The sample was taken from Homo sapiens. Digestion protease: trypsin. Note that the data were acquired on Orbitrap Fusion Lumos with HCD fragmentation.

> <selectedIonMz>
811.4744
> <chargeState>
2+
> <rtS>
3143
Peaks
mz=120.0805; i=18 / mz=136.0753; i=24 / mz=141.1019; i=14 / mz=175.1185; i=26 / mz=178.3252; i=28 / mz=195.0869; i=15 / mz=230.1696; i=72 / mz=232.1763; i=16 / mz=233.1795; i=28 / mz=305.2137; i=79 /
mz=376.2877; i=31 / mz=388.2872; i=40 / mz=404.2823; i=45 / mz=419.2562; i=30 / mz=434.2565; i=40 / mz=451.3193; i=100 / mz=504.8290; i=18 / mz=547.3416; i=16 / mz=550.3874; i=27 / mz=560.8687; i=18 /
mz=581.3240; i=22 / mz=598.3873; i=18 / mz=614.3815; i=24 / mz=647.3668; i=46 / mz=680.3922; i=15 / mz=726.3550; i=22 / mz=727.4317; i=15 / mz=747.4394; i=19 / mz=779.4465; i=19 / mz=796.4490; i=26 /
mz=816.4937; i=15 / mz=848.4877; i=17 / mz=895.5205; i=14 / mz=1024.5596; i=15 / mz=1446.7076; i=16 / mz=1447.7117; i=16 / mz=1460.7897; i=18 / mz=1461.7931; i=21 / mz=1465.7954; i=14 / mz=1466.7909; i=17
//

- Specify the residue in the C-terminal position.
  Lysine [K].

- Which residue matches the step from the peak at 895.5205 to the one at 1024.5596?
  Measured gap 129.0391 versus residue mass 129.0426: a match to glutamate (E).

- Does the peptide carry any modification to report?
  Yes, the following: a TMTpro tag on the N-terminus and a TMTpro tag on K8.

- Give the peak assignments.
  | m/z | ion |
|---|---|
| 451.3193 | y1 |
| 305.2137 | whole tag |
| 404.2823 | b1 |
| 376.2877 | a1 |
| 796.4490 | b4 |
| 136.0753 | immonium Y |
| 120.0805 | immonium F |
| 598.3873 | y2 |
| 1024.5596 | b6 |
| 727.4317 | y3 |
| 895.5205 | b5 |

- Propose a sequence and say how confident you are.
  {"[TMTpro]-VYTQVEFK[TMTpro]": "99%"}

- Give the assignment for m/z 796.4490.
  The ion b4 accounts for m/z 796.4490: the first 4 residues (VYTQ), charge 1+.

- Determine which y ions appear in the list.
  y1, y2 and y3.

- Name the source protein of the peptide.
  Large ribosomal subunit protein mL40 (MRPL40, Q9NQ50), residues 198 to 205.

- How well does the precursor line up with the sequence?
  The calculated m/z comes out at 811.4759, for an error of -1.8 ppm.